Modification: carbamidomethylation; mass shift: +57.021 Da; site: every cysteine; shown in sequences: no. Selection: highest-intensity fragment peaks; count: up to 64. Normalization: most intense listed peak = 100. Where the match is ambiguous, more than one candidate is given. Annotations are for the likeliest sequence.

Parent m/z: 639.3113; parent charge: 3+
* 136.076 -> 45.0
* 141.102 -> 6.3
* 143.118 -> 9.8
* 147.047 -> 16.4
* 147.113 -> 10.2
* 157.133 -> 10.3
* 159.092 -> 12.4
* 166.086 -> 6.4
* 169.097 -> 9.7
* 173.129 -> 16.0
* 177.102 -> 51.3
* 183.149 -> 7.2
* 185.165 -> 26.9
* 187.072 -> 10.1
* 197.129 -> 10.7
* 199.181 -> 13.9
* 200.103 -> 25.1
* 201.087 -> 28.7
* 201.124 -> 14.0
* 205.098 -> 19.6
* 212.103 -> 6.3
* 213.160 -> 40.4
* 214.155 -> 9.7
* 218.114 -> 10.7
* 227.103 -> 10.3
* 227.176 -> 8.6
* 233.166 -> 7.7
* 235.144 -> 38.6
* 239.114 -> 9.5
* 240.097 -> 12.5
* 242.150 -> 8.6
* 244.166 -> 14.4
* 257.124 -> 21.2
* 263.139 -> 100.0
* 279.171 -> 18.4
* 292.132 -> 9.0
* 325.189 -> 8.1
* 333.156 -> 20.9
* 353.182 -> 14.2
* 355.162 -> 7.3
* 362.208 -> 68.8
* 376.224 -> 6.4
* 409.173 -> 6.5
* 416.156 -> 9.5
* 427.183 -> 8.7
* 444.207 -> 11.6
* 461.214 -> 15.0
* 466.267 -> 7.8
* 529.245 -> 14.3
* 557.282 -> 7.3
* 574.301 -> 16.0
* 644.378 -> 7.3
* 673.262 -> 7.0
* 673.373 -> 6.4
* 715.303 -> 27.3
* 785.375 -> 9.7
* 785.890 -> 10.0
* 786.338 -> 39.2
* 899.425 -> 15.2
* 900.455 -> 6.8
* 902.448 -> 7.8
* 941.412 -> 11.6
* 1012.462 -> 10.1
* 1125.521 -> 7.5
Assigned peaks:
  136.076 immonium Y
  177.102 a2
  200.103 y2-H2O
  201.087 y2-NH3
  205.098 b2
  218.114 y2
  242.150 internal LAG
  333.156 b3
  355.162 internal PEQ
  416.156 internal YDH
  427.183 y4-NH3
  444.207 y4
  461.214 b4
  557.282 b5-NH3
  574.301 b5
  785.375 b14²⁺
Hits:
* GFQQILAGEYDHLPEQA [90%]
Modifications: none; Mass error: +0.5 ppm; Matched intensity: 28%; Backbone bonds with an ion: 7 of 16; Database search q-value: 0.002; Measured neutral mass: 1914.912 Da; Specificity: one end was not made by the enzyme; Order not fixed by the main ion series: G1-F2, L6-L13, Q16-A17

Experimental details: The sample is from Mus musculus. The sample: strain: NOD; material: pancreatic islets. The digesting enzyme was trypsin. Acquired on timsTOF. Peaks come from MaxQuant's processed lists, in which most multiply charged fragments are given as 1+.